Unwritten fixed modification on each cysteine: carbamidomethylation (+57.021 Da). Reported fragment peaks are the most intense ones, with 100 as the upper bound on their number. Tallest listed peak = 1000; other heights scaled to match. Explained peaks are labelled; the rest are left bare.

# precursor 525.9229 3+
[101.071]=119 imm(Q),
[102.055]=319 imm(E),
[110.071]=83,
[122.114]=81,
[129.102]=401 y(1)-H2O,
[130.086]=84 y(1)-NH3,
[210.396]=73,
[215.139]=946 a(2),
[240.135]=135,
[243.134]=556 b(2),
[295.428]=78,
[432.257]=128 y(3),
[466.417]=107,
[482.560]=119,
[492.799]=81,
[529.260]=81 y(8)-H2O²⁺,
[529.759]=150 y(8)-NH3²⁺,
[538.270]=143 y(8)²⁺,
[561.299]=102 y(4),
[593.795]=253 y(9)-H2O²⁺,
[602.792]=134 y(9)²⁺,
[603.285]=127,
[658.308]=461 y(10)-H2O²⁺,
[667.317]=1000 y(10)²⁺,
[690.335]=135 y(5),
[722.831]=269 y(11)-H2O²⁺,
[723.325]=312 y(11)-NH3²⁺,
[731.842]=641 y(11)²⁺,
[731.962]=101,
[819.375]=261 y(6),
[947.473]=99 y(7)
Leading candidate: LEEEQKEEEERK (prob. 99%)
PTMs: none
Theoretical neutral mass: 1574.7424 Da
Mass error: +2.8 ppm
Source protein: DDRGK domain-containing protein 1 (DDRGK1, Q96HY6)
Location: 165-176
Protein's organism: Homo sapiens
Neutral mass: 1574.747 Da
Residues whose order the peaks leave open: E10-K12

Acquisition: The sample was obtained from Homo sapiens. Recorded for this sample: material: formalin-fixed paraffin-embedded tumor tissue; clinical group: diffuse large B-cell lymphoma; mixed: patient tumor and super-SILAC cell line standard; extract: tryptic peptides, strong anion exchange fractionation. The digesting enzyme was trypsin. Fragmentation used: HCD.